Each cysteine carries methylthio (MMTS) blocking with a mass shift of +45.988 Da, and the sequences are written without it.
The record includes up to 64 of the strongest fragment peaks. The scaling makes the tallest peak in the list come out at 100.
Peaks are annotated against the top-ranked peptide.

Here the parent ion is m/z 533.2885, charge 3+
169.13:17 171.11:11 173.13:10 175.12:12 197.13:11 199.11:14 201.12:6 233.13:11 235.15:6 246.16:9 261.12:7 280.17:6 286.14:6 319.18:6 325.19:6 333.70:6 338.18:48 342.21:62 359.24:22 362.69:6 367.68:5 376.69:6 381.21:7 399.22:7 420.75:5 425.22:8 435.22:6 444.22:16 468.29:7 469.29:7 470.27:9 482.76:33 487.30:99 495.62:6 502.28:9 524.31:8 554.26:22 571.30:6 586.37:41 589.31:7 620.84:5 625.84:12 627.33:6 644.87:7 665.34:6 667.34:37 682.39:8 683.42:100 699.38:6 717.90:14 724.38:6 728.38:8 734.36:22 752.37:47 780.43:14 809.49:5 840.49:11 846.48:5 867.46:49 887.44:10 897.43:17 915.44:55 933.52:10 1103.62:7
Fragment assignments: 175.12 (y1 +R); 246.16 (y2 +A); 359.24 (y3 +I); 487.30 (y4 +Q); 586.37 (y5 +V); 683.42 (y6 +P); 342.21 (y6++); 846.48 (y7 +Y); 933.52 (y8 +S); 1103.62 (y10 +GI); 620.84 (y11++ +H); 717.90 (y13++ +PP); 261.12 (b2 +YP); 665.34 (b6); 752.37 (b7 +S); 376.69 (b7++); 915.44 (b8 +Y); 469.29 (y4-H2O); 470.27 (y4-NH3); 333.70 (y6-NH3++); 734.36 (b7-H2O); 367.68 (b7-H2O++); 897.43 (b8-H2O); 233.13 (a2); 724.38 (a7); 887.44 (a8); 169.13 (int PV-CO); 171.11 (int GI); 173.13 (int IS-CO); 197.13 (int PV); 201.12 (int IS); 325.19 (int PVQ); 502.28 (int PPHGI); 589.31 (int PPHGIS)
Candidate sequences: {"YPPHGISYPVQIAR": "99%"}
Elemental formula: C75H112N20O19 | Theoretical neutral mass: 1596.8413 Da | Share of listed intensity explained: 64% | Bond coverage: 12 of 13 | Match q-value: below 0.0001 | Protein: Nuclear receptor corepressor 2 (Ncor2, Q9WU42) | Stretches of unproven order: G5-I6

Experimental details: This sample is of Mus musculus origin. Experimental condition: strain: TSGFP trophoblast stem cell line; material: trophoblast stem cells; genotype: Tbl1x-3xFlag overexpression; treatment: PD0325901; dose: 3 µM; extract: anti-FLAG co-immunoprecipitation of nuclear extract, on-bead digest; method: Orbitrap Fusion Lumos. Peptides were generated by digestion with trypsin. Fragmented by HCD.